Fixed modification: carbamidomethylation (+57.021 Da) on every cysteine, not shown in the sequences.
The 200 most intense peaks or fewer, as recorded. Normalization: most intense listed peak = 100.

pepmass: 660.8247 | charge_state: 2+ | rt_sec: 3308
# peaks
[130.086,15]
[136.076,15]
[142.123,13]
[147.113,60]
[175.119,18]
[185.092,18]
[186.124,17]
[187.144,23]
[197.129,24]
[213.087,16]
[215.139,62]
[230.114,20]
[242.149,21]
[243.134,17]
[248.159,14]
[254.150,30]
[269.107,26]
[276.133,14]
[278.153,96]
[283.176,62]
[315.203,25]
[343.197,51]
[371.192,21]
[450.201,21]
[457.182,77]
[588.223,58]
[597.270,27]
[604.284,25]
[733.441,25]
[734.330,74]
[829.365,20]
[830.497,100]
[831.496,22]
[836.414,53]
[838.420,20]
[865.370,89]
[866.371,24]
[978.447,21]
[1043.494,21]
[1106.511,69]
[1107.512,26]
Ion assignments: [(147.113, "y1"), (278.153, "y2"), (450.201, "y4"), (597.270, "y5"), (734.330, "y6"), (865.370, "y7"), (978.447, "y8"), (1106.511, "y10"), (604.284, "y11++"), (215.139, "b2"), (343.197, "b4"), (1043.494, "b10"), (130.086, "y1-NH3"), (197.129, "b2-H2O"), (254.150, "b3-H2O"), (187.144, "a2"), (315.203, "a4"), (230.114, "int. TGA"), (242.149, "int. GAI"), (269.107, "int. MH"), (457.182, "int. HFGN[+0.9840]"), (866.371, "y7 13C"), (1107.512, "y10 13C")]
Call: LTGAIMHFGN[+0.9840]MK - 98%
Modified residues: deamidation on N10; Elemental formula: C58H93N15O16S2; Calculated mass: 1319.6366 Da; Share of listed intensity explained: 64%; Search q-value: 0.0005; Protein match: Myosin-7 (Myh7, Q91Z83); Position in protein: 352-363; Organism: Mus musculus; Precursor neutral mass: 1319.635 Da; Residues whose order the peaks leave open: G3-A4, G9-N10

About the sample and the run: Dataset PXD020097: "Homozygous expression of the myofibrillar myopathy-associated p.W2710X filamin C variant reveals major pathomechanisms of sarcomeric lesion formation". The sample analysed here came from Mus musculus. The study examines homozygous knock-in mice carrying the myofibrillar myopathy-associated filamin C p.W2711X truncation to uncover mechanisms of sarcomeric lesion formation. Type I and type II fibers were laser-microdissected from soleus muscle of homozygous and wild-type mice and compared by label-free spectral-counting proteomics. Recorded for this sample: material: soleus muscle fiber sarcoplasm, laser-microdissected; extract: tryptic digest. Protein digestion was performed with trypsin. Instrument = Q Exactive.